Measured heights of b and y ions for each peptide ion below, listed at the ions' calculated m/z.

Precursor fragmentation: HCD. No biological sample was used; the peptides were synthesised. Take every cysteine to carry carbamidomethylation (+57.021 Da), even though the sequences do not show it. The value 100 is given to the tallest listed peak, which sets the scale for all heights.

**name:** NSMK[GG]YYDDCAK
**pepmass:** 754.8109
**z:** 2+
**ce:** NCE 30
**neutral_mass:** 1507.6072
# Product m/z, I(rel), ion
147.113, 16, y(1)
202.082, 21, b(2)
218.150, 9, y(2)
333.123, 10, b(3)
378.181, 12, y(3)
493.208, 20, y(4)
575.261, 11, b(4)
588.753, 9, y(8)²⁺
608.234, 22, y(5)
654.273, 13, y(9)²⁺
697.789, 13, y(10)²⁺
771.298, 47, y(6)
934.361, 100, y(7)
1176.499, 32, y(8)
1307.539, 10, y(9)
//

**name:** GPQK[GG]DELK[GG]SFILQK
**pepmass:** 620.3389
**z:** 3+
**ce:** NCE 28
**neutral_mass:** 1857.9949
# Product m/z, I(rel), ion
147.113, 27, y(1)
275.171, 17, y(2)
283.140, 6, b(3)
388.255, 23, y(3)
489.293, 41, y(7)²⁺
501.340, 15, y(4)
525.278, 15, b(4)
545.835, 15, y(8)²⁺
562.788, 26, b(8)²⁺
606.304, 12, b(9)²⁺
610.356, 7, y(9)²⁺
640.305, 16, b(5)
648.408, 24, y(5)
667.869, 7, y(10)²⁺
679.839, 7, b(10)²⁺
735.440, 100, y(6)
769.348, 23, b(6)
788.938, 24, y(11)²⁺
792.923, 10, b(12)²⁺
852.968, 10, y(12)²⁺
856.952, 5, b(13)²⁺
882.432, 44, b(7)
977.578, 23, y(7)
//

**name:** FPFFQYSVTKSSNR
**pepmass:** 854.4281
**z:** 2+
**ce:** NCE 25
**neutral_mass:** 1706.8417
# Product m/z, I(rel), ion
175.119, 10, y(1)
245.128, 25, b(2)
289.162, 4, y(2)
376.194, 6, y(3)
392.197, 34, b(3)
463.226, 20, y(4)
539.265, 20, b(4)
591.321, 6, y(5)
658.833, 35, y(11)²⁺
667.324, 28, b(5)
692.369, 35, y(6)
732.367, 58, y(12)²⁺
780.894, 100, y(13)²⁺
791.437, 14, y(7)
830.387, 25, b(6)
878.469, 63, y(8)
1016.488, 5, b(8)
1041.532, 70, y(9)
1169.591, 48, y(10)
1245.630, 13, b(10)
1316.659, 26, y(11)
1463.728, 23, y(12)
//

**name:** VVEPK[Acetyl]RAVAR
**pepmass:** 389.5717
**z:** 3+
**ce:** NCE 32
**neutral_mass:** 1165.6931
# Product m/z, I(rel), ion
175.119, 12, y(1)
199.144, 10, b(2)
246.156, 5, y(2)
286.685, 3, y(5)²⁺
345.224, 3, y(3)
371.738, 2, y(6)²⁺
411.745, 20, b(7)²⁺
416.262, 8, y(4)
420.264, 100, y(7)²⁺
484.785, 83, y(8)²⁺
534.320, 67, y(9)²⁺
822.483, 6, b(7)
//

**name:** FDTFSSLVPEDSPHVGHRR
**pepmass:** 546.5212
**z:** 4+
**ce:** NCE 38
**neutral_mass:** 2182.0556
# Product m/z, I(rel), ion
175.119, 26, y(1)
263.103, 9, b(2)
312.688, 1, y(5)²⁺
364.150, 8, b(3)
381.218, 8, y(6)²⁺
429.550, 22, y(11)³⁺
429.744, 15, y(7)²⁺
468.279, 1, y(3)
473.260, 92, y(8)²⁺
511.219, 2, b(4)
525.300, 6, y(4)
530.773, 32, y(9)²⁺
595.295, 26, y(10)²⁺
624.369, 3, y(5)
643.821, 100, y(11)²⁺
685.283, 1, b(6)
693.355, 5, y(12)²⁺
780.354, 3, b(14)²⁺
836.929, 1, y(15)²⁺
//

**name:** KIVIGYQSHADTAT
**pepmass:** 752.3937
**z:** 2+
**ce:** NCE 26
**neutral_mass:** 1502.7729
# Product m/z, I(rel), ion
120.066, 4, y(1)
191.103, 4, y(2)
242.186, 21, b(2)
292.150, 3, y(3)
341.255, 36, b(3)
407.177, 2, y(4)
454.339, 34, b(4)
478.214, 4, y(5)
511.360, 8, b(5)
513.790, 10, b(9)²⁺
549.309, 15, b(10)²⁺
582.270, 2, y(11)²⁺
606.822, 49, b(11)²⁺
615.273, 11, y(6)
631.804, 2, y(12)²⁺
657.346, 66, b(12)²⁺
674.424, 9, b(6)
692.865, 100, b(13)²⁺
702.305, 15, y(7)
802.482, 8, b(7)
830.364, 8, y(8)
889.514, 5, b(8)
993.427, 8, y(9)
1026.573, 8, b(9)
1050.449, 45, y(10)
1097.610, 6, b(10)
1163.533, 35, y(11)
1212.637, 5, b(11)
1262.601, 31, y(12)
1375.685, 6, y(13)
//

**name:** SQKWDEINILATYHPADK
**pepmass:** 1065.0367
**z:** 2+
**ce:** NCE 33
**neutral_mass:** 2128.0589
# Product m/z, I(rel), ion
147.113, 6, y(1)
216.098, 41, b(2)
262.140, 15, y(2)
333.177, 9, y(3)
344.193, 10, b(3)
430.230, 100, y(4)
530.272, 22, b(4)
567.289, 25, y(5)
645.299, 13, b(5)
730.352, 11, y(6)
774.342, 10, b(6)
800.404, 3, y(14)²⁺
831.400, 20, y(7)
887.426, 10, b(7)
902.437, 22, y(8)
957.491, 11, y(16)²⁺
991.984, 3, b(17)²⁺
1001.469, 8, b(8)
1015.521, 25, y(9)
1114.553, 8, b(9)
1128.605, 8, y(10)
1227.637, 3, b(10)
1242.648, 21, y(11)
1298.674, 2, b(11)
1355.732, 12, y(12)
1399.722, 1, b(12)
1484.774, 11, y(13)
1599.801, 13, y(14)
1699.844, 7, b(14)
1785.881, 12, y(15)
//

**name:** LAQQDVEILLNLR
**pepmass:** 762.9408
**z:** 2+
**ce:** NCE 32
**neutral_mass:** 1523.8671
# Product m/z, I(rel), ion
175.119, 14, y(1)
185.128, 29, b(2)
288.203, 12, y(2)
313.187, 32, b(3)
402.246, 37, y(3)
441.246, 7, b(4)
515.330, 52, y(4)
556.273, 11, b(5)
606.851, 1, y(10)²⁺
628.414, 76, y(5)
655.341, 5, b(6)
670.880, 2, y(11)²⁺
741.498, 59, y(6)
784.384, 5, b(7)
870.541, 100, y(7)
897.468, 3, b(8)
969.609, 50, y(8)
1010.552, 1, b(9)
1084.636, 73, y(9)
1212.695, 55, y(10)
1340.753, 7, y(11)
1411.790, 3, y(12)
//

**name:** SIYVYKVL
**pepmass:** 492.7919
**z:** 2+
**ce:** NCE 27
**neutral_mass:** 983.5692
# Product m/z, I(rel), ion
132.102, 11, y(1)
201.123, 66, b(2)
231.170, 5, y(2)
359.265, 17, y(3)
364.187, 23, b(3)
392.734, 25, y(6)²⁺
463.255, 7, b(4)
522.329, 61, y(4)
621.397, 30, y(5)
626.318, 2, b(5)
754.413, 1, b(6)
784.460, 100, y(6)
853.482, 8, b(7)
//

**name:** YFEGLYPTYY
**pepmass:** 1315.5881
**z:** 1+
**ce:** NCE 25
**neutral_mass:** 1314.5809
# Product m/z, I(rel), ion
311.139, 3, b(2)
345.145, 14, y(2)
440.182, 3, b(3)
446.192, 3, y(3)
497.203, 4, b(4)
543.245, 100, y(4)
610.287, 22, b(5)
706.308, 37, y(5)
773.350, 25, b(6)
870.403, 2, b(7)
971.451, 6, b(8)
1005.456, 2, y(8)
1134.514, 6, b(9)
//

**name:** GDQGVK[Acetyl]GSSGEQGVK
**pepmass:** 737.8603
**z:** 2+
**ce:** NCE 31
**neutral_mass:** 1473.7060
# Product m/z, I(rel), ion
147.113, 6, y(1)
173.056, 6, b(2)
246.181, 2, y(2)
301.114, 7, b(3)
303.203, 9, y(3)
358.136, 21, b(4)
431.261, 9, y(4)
457.204, 12, b(5)
509.762, 10, y(10)²⁺
559.296, 3, y(11)²⁺
560.304, 2, y(5)
587.807, 1, y(12)²⁺
617.325, 10, y(6)
627.310, 7, b(6)
651.836, 4, y(13)²⁺
704.357, 14, y(7)
791.389, 17, y(8)
848.411, 100, y(9)
1018.516, 86, y(10)
1117.585, 8, y(11)
1174.606, 22, y(12)
//